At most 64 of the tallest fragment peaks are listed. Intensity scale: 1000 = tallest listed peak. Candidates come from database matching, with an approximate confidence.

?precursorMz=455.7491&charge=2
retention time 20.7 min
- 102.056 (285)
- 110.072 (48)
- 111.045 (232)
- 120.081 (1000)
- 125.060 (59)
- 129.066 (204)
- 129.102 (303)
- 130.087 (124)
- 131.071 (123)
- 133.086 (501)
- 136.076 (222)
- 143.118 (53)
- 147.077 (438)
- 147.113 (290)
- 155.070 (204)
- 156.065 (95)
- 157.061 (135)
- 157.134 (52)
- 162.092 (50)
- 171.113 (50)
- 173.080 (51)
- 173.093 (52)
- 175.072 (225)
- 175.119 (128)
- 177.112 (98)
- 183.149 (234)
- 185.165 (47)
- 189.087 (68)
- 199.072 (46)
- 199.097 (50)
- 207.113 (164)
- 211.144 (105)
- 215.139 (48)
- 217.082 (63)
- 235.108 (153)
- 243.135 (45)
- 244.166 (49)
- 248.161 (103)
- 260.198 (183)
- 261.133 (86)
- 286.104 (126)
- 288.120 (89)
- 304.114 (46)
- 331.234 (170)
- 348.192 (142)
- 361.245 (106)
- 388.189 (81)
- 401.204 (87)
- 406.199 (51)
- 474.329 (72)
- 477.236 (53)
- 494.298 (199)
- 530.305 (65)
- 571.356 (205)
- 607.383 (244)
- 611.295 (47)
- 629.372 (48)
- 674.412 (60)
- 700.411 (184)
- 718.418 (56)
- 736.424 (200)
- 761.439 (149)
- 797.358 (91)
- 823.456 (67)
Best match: SSELYALK
Probability: 99%
Formula: C41H67N9O14
Matched intensity: 40%
Assignments: a2 (147.077), y1-H2O (129.102), y1 (147.113), imm(E) (102.056), y5 (607.383), b2 (175.072), imm(Y) (136.076), y6 (736.424), y4 (494.298), y2 (260.198), y3 (331.234), internal LYA (348.192), b2-H2O (157.061), b3-H2O (286.104), y1-NH3 (130.087), internal ELY-H2O (388.189), y7 (823.456), y6-H2O (718.418), internal ELYA (477.236), internal ELY (406.199), b3 (304.114)

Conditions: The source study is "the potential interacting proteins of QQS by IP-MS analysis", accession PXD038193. Sample origin: Arabidopsis thaliana. Recorded for this sample: material: anthers; time: flower stage 12-15; genotype: wild type; extract: anti-FLAG immunoprecipitation. Digestion protease: trypsin. Peptides were fragmented with HCD and the spectra were recorded on LTQ.